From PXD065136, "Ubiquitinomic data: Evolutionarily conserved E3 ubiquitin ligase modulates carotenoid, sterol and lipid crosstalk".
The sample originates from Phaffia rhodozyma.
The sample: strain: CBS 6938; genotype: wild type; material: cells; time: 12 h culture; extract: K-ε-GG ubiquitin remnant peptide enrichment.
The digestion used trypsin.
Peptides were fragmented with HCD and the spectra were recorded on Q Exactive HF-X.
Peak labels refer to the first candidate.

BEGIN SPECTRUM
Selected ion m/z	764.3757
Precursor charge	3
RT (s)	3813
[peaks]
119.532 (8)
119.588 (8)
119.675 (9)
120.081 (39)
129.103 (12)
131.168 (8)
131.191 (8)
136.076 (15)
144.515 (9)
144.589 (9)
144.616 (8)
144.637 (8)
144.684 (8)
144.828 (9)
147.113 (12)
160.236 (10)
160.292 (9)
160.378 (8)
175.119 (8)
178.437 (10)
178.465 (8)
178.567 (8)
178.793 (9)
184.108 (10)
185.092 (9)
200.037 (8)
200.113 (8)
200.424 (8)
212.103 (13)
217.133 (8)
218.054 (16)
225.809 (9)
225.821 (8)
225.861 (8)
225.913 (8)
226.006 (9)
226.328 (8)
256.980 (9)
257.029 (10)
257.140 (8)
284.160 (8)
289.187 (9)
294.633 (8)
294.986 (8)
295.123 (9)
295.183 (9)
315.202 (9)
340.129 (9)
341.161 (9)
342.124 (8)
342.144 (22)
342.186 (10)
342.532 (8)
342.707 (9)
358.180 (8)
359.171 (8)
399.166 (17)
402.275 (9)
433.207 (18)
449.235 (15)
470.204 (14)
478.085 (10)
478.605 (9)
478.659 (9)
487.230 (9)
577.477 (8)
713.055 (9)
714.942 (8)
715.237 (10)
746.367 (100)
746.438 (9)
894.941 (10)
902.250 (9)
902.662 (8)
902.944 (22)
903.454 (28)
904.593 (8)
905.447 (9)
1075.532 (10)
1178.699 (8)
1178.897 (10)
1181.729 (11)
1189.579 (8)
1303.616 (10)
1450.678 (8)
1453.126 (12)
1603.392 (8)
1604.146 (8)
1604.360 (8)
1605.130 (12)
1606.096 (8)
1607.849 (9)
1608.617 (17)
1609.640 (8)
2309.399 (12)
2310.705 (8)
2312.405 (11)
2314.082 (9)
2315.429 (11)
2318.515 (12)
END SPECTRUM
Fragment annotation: 120.08 [imm. F] | 129.10 [y1-H2O] | 147.11 [y1] | 184.11 [a2] | 212.10 [b2] | 284.16 [internal-PSV] | 341.16 [b3-H2O] | 342.14 [b3-NH3] | 359.17 [b3] | 399.17 [b4-NH3] | 449.24 [y5] | 470.20 [b5-NH3] | 487.23 [b5] | 746.37 [y8] | 902.94 [y17^2] | 1075.53 [y10] | 1189.58 [y11] | 1303.62 [b13] | 1450.68 [y13]
Sequences that fit:
* NPFGAPSVAFNNSK(gg)PAEASGSK 0.90
Mods: a diglycine remnant of ubiquitin on K14
Theoretical neutral mass: 2290.0978 Da
Bond coverage: 10 of 21
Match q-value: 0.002
Source protein: Clathrin assembly protein AP180 and related proteins, contain ENTH domain (A0A0F7SL50)
Organism: Phaffia rhodozyma
Measured neutral mass: 2290.105 Da
Residues the ladder does not order: N1-P2, G4-A5, P6-A9, F10-N11, P15-E17, A18-S21